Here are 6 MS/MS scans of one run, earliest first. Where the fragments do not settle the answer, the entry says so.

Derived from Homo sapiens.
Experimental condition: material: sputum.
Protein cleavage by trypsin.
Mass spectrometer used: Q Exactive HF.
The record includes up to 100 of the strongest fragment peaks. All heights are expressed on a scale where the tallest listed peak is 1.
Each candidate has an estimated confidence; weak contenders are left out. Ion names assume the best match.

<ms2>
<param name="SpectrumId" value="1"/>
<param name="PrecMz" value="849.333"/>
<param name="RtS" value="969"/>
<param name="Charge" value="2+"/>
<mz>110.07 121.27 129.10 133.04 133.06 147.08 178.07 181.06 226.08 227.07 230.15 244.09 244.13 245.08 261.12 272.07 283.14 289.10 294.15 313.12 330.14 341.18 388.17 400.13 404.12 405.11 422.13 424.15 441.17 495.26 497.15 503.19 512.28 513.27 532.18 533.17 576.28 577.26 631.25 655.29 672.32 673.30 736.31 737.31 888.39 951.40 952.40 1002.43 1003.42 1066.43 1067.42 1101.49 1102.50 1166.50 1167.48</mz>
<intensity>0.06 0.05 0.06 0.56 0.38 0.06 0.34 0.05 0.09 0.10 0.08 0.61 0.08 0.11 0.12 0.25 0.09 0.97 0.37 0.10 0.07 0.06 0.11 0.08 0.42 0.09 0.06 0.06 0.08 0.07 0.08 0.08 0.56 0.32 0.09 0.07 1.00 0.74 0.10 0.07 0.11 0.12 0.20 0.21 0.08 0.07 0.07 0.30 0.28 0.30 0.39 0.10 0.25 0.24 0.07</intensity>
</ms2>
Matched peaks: 294.15 = y2 +M[Oxidation]K, 576.28 = y5 +PGQ, 736.31 = y6 +C[Carbamidomethyl], 952.40 = y8 +SQ[Deamidated], 1067.42 = y9 +D, 1166.50 = y10 +V, 244.09 = b2 +DQ, 404.12 = b3 +C[Carbamidomethyl], 532.18 = b4 +Q, 631.25 = b5 +V, 129.10 = y1-18, 230.15 = y2-64, 512.28 = y5-64, 672.32 = y6-64, 888.39 = y8-64, 1003.42 = y9-64, 226.08 = b2-18, 227.07 = b2-17, 283.14 = internal-PGQ, 388.17 = internal-C[Carbamidomethyl]QV, 503.19 = internal-C[Carbamidomethyl]QVD, 133.04 = imm C(cam)
Best match: DQC[Carbamidomethyl]QVDSQ[Deamidated]C[Carbamidomethyl]PGQM[Oxidation]K
Chance of being right: 0.55
Not ruled out: DQC[Carbamidomethyl]QVDSQC[Carbamidomethyl]PGQ[Deamidated]M[Oxidation]K [0.35]
The site of the modification is ambiguous.
Protein's organism: Homo sapiens

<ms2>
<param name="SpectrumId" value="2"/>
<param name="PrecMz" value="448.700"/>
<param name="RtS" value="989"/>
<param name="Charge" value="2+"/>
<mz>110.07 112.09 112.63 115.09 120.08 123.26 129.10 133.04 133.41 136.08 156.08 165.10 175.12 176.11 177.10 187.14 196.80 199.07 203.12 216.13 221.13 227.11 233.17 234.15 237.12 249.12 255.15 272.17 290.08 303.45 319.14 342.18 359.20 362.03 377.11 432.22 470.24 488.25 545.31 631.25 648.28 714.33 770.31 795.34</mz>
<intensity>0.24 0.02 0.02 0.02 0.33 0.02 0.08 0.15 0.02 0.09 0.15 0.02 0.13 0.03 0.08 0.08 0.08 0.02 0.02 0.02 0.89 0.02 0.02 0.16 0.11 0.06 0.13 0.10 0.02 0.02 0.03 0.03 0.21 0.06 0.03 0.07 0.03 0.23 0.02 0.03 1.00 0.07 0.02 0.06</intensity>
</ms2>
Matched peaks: 175.12 = y1 +R, 272.17 = y2 +P, 359.20 = y3 +S, 488.25 = y4 +E, 648.28 = y5 +C[Carbamidomethyl], 795.34 = y6 +F, 249.12 = b2 +TF, 255.15 = y2-17, 342.18 = y3-17, 470.24 = y4-18, 631.25 = y5-17, 221.13 = a2, 290.08 = internal-C[Carbamidomethyl]E, 377.11 = internal-C[Carbamidomethyl]ES, 112.09 = imm R-17, 120.08 = imm F, 133.04 = imm C(cam)
Best match: TFC[Carbamidomethyl]ESPR
Chance of being right: 0.99
Matched intensity: 69% | Bond coverage: 6 of 6 | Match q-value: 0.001 | Protein's organism: Homo sapiens

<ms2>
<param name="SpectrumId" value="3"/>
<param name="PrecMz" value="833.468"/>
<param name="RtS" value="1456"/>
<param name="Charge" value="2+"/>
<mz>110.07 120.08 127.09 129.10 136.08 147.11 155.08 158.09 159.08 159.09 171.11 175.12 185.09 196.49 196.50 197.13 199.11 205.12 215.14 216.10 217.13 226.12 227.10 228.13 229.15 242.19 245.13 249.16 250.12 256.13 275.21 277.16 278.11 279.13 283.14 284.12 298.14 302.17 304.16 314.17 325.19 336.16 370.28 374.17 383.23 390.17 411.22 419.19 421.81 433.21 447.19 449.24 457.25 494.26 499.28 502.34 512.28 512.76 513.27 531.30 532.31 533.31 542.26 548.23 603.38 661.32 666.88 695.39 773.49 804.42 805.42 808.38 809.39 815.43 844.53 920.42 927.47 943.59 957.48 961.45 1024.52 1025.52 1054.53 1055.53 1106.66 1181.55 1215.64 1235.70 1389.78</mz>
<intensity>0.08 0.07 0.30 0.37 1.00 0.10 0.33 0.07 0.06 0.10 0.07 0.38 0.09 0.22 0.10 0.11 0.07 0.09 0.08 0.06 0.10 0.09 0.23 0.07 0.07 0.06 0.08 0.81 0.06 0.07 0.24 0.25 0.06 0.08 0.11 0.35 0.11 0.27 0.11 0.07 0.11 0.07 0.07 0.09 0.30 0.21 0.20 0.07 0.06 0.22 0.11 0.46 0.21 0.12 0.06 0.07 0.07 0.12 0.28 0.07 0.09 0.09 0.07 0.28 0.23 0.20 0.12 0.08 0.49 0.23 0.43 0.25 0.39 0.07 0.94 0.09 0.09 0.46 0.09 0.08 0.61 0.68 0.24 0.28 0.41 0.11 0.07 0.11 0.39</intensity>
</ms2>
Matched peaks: 147.11 = y1 +K, 275.21 = y2 +K, 502.34 = y4 +NL, 603.38 = y5 +T, 773.49 = y7 +GI, 844.53 = y8 +A, 943.59 = y9 +V, 1106.66 = y10 +Y, 1235.70 = y11 +Q[Deamidated], 666.88 = y12(2+) +P, 1389.78 = y13 +G, 695.39 = y13(2+), 277.16 = b2 +YL, 129.10 = y1-18, 370.28 = y3-18, 542.26 = b5-18, 249.16 = a2, 228.13 = internal-VAG, 284.12 = internal-GPQ[Deamidated], 390.17 = internal-PQ[Deamidated]Y, 447.19 = internal-GPQ[Deamidated]Y, 136.08 = imm Y
Best match: YLGPQ[Deamidated]YVAGITNLKK
Chance of being right: 0.99
Matched intensity: 39% | Bond coverage: 11 of 14 | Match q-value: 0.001 | Protein's organism: Homo sapiens

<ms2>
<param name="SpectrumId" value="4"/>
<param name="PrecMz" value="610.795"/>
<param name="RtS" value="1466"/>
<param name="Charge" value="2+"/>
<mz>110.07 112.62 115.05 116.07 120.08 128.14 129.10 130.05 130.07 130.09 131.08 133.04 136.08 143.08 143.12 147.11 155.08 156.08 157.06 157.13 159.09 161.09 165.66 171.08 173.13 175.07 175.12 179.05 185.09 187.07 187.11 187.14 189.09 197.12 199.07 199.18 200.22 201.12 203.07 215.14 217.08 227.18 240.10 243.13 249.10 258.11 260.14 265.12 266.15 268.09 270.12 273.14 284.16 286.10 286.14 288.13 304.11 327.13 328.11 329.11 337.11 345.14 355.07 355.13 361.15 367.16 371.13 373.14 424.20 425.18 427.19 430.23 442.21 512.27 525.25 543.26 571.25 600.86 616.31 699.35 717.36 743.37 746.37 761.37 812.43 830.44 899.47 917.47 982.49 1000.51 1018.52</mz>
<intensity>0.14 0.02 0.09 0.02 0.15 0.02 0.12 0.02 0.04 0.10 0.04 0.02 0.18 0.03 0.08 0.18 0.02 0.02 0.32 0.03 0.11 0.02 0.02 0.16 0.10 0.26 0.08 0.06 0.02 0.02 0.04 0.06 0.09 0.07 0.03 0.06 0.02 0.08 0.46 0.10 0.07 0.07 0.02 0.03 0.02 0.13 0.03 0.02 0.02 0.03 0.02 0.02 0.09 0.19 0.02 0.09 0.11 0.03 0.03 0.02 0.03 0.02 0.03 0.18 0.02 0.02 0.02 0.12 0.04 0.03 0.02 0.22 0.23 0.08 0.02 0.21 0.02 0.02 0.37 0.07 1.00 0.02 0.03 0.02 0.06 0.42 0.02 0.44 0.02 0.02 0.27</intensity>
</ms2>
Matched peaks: 147.11 = y1 +K, 430.23 = y4 +N[Ammonia-loss]SV, 616.31 = y5 +W, 717.36 = y6 +T, 830.44 = y7 +L, 917.47 = y8 +S, 1018.52 = y9 +T, 203.07 = b2 +SD, 304.11 = b3 +T, 129.10 = y1-18, 130.09 = y1-17, 699.35 = y6-18, 812.43 = y7-18, 899.47 = y8-18, 1000.51 = y9-18, 286.10 = b3-18, 373.14 = b4-18, 175.07 = a2, 161.09 = internal-TS-28, 171.08 = internal-TS-18, 173.13 = internal-SL-28, 187.11 = internal-SV, 187.14 = internal-LT-28, 189.09 = internal-TS, 199.07 = internal-DT-18, 201.12 = internal-SL, 215.14 = internal-LT, 217.08 = internal-DT, 260.14 = internal-TW-28, 270.12 = internal-TW-18, 288.13 = internal-TW, 371.13 = internal-WN[Ammonia-loss]S, 159.09 = imm W
Best match: SDTSLTWN[Ammonia-loss]SVK
Chance of being right: 0.70

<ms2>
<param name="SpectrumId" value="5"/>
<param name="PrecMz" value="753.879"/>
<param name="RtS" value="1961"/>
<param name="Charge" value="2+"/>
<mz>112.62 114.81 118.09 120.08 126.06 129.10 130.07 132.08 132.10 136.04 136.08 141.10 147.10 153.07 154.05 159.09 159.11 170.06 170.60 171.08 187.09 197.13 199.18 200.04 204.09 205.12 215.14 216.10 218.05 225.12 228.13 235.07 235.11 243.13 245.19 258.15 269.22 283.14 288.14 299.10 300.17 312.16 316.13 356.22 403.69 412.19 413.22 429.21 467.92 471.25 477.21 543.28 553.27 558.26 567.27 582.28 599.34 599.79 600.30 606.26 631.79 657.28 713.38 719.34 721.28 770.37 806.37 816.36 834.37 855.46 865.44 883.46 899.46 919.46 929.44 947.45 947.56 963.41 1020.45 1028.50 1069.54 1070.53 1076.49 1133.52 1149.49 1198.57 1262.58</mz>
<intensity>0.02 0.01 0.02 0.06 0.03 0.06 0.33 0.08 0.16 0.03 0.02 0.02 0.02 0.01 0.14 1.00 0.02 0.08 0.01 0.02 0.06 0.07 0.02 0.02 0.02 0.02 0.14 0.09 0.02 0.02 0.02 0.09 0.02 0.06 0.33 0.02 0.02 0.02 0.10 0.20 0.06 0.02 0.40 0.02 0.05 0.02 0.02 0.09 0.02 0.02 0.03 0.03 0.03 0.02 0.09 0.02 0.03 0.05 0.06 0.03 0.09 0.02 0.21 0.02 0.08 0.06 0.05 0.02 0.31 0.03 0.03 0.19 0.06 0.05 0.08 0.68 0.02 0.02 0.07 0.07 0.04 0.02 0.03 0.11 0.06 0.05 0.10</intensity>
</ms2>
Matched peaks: 132.10 = y1 +L, 245.19 = y2 +L, 235.07 = b2 +SM[Oxidation], 477.21 = b5 +GGK, 606.26 = b6 +E, 721.28 = b7 +D, 834.37 = b8 +L, 947.45 = b9 +I, 567.27 = b10(2+) +W, 1262.58 = b11 +E, 631.79 = b11(2+), 356.22 = y3-18, 171.08 = b2-64, 413.22 = b5-64, 657.28 = b7-64, 770.37 = b8-64, 816.36 = b8-18, 883.46 = b9-64, 929.44 = b9-18, 1069.54 = b10-64, 558.26 = b10-18(2+), 1198.57 = b11-64, 806.37 = a8, 919.46 = a9, 215.14 = internal-EL-28, 225.12 = internal-EL-18, 243.13 = internal-EL, 258.15 = internal-KE, 288.14 = internal-WE-28, 300.17 = internal-IW, 316.13 = internal-WE, 429.21 = internal-IWE, 471.25 = internal-EDLI, 159.09 = imm W
Best match: SM[Oxidation]GGKEDLIWELL
Chance of being right: 0.99
Matched intensity: 64% | Bond coverage: 9 of 12 | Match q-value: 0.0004 | Protein's organism: Homo sapiens

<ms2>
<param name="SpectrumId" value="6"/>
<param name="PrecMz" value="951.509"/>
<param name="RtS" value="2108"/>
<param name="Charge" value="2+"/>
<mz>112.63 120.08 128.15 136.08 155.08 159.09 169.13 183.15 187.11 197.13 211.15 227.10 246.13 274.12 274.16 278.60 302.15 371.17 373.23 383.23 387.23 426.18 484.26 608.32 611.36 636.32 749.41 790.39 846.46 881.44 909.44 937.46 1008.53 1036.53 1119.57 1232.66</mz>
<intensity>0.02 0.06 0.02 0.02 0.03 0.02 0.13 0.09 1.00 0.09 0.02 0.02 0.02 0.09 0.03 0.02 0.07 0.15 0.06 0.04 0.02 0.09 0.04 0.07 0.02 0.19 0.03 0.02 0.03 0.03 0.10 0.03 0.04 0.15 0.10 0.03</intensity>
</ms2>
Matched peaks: 187.11 = y2 +PA, 383.23 = y4 +PV, 274.12 = b2 +LC[Carbamidomethyl], 371.17 = b3 +P, 484.26 = b4 +L, 749.41 = b7 +PPA, 909.44 = b8 +C[Carbamidomethyl], 1119.57 = b10 +PL, 246.13 = a2, 881.44 = a8, 155.08 = internal-PG, 169.13 = internal-VP-28, 183.15 = internal-PL-28, 197.13 = internal-VP, 211.15 = internal-PL, 302.15 = internal-PGF, 426.18 = internal-PPAC[Carbamidomethyl], 636.32 = internal-PLPPAC[Carbamidomethyl], 120.08 = imm F
Best match: LC[Carbamidomethyl]PLPPAC[Carbamidomethyl]PLPGFVPVPA
Chance of being right: 0.85
Matched intensity: 79% | Bond coverage: 8 of 17 | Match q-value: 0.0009 | Protein's organism: Homo sapiens